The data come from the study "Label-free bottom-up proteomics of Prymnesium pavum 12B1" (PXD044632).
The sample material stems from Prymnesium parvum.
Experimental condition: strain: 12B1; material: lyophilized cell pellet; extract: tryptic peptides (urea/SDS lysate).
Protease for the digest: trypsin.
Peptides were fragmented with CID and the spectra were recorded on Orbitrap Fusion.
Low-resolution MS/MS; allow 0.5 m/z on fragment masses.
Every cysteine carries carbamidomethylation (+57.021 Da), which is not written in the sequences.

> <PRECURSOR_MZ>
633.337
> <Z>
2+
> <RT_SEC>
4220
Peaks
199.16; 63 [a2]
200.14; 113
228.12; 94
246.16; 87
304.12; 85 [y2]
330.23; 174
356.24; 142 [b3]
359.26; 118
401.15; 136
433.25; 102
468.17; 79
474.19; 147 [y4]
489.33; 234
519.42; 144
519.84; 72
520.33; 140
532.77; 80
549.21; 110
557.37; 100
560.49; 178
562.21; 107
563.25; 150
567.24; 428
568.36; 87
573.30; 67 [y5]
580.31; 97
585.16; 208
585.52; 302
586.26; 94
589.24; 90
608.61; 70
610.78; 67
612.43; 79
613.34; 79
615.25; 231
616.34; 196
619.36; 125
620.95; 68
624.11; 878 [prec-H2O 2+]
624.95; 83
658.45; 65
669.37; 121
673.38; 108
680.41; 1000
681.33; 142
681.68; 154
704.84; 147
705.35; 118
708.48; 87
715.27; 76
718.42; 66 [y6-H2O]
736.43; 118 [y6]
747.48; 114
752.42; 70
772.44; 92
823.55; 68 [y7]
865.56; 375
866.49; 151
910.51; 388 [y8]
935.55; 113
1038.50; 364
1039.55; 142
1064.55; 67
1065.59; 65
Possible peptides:
  LLESSYVGIER	0.99
Modifications: none | Calculated monoisotopic mass: 1264.6663 Da | Share of listed intensity explained: 20% | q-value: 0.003 | Neutral mass: 1264.659 Da | Order not shown by the fragments: L1-E3, G8-I9, E10-R11